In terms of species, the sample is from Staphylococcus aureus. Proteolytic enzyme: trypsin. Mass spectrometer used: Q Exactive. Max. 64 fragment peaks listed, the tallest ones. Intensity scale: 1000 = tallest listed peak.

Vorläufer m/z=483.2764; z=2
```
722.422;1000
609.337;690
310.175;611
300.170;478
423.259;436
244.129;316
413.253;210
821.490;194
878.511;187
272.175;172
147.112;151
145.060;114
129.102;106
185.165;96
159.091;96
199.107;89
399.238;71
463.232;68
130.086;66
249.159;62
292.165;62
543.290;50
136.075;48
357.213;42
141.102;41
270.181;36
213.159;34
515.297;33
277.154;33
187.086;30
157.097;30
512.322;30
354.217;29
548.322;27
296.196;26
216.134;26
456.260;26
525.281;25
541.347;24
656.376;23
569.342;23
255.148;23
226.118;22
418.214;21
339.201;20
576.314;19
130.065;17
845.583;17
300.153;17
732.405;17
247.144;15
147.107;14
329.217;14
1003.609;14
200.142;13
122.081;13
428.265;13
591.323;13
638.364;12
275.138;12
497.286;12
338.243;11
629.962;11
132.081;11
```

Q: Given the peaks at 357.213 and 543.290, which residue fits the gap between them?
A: Measured gap 186.077 versus residue mass 186.079: a match to tryptophan (W).

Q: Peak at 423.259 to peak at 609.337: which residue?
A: The residue matching the gap of 186.078 is tryptophan (W), residue mass 186.079.

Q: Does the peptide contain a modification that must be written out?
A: No, none.

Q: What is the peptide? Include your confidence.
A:
  SGVLWLYK | near certain

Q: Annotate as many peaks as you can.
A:
722.422	y5
609.337	y4
310.175	y2
300.170	internal LW
423.259	y3
244.129	b3
413.253	internal LWL
821.490	y6
878.511	y7
272.175	internal LW-CO
147.112	y1
145.060	b2
129.102	y1-H2O
185.165	internal VL-CO
159.091	imm(W)
399.238	internal VLW
463.232	internal WLY
130.086	y1-NH3
249.159	internal LY-CO
292.165	y2-H2O
543.290	b5
136.075	imm(Y)
357.213	b4
270.181	internal GVL
213.159	internal VL
515.297	a5
277.154	internal LY
157.097	internal GV
512.322	internal VLWL
216.134	a3
456.260	internal GVLW
525.281	b5-H2O
656.376	b6
226.118	b3-H2O
339.201	b4-H2O
576.314	internal LWLY
329.217	a4
591.323	y4-H2O
638.364	b6-H2O

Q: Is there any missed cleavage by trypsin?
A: Zero.